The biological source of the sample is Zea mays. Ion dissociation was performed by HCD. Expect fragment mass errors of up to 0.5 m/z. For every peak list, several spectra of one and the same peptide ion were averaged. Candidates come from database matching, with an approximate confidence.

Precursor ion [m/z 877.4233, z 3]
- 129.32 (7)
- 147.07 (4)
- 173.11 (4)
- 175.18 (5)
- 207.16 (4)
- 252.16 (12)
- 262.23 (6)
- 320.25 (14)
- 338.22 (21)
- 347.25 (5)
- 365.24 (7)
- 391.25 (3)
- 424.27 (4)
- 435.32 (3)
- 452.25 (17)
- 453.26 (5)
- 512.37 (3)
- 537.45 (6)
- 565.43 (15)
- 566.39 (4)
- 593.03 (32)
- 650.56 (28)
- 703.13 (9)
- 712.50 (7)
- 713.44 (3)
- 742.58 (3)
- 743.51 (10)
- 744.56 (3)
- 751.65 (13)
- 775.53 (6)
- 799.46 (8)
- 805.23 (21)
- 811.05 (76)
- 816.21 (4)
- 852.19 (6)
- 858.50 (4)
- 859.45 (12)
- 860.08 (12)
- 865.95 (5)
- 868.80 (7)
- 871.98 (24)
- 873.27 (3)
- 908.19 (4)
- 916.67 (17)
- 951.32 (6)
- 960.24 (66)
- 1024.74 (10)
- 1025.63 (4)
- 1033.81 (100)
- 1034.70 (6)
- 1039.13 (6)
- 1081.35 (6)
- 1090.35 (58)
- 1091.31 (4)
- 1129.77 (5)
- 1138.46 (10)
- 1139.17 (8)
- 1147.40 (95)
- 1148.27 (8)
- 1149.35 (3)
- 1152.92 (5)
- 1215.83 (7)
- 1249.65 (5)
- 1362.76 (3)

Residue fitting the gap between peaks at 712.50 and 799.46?
Here the gap is 86.96, a match for serine (S) with its residue mass of 87.03.

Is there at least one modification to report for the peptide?
None.

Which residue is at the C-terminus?
Arginine, symbol R.

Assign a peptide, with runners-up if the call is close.
SLHNLFSNSESDDAVRDNAAGAIAR
Certainty: 99%

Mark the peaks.
175.18 (y1); 743.51 (y8); 858.50 (y9); 593.03 (y12^2); 650.56 (y13^2); 751.65 (y15^2); 816.21 (y16^2); 859.45 (y17^2); 916.67 (y18^2); 960.24 (y19^2); 1033.81 (y20^2); 1090.35 (y21^2); 1147.40 (y22^2); 1215.83 (y23^2); 811.05 (y23^3); 338.22 (b3); 452.25 (b4); 712.50 (b6); 799.46 (b7); 1024.74 (y20-H2O^2); 320.25 (b3-H2O); 435.32 (b4-NH3); 173.11 (a2); 424.27 (a4); 565.43 (b5 or b10^2); 453.26 (b4 isotope); 713.44 (b6 isotope); 744.56 (y8 isotope)

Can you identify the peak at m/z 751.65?
mz=751.65; ion=y15^2; description=the last 15 residues (SDDAVRDNAAGAIAR), charge 2+

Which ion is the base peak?
The peak at m/z 1033.81 is the ion y20^2, which here means the last 20 residues (FSNSESDDAVRDNAAGAIAR), charge 2+.

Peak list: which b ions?
b3, b4, b6 and b7.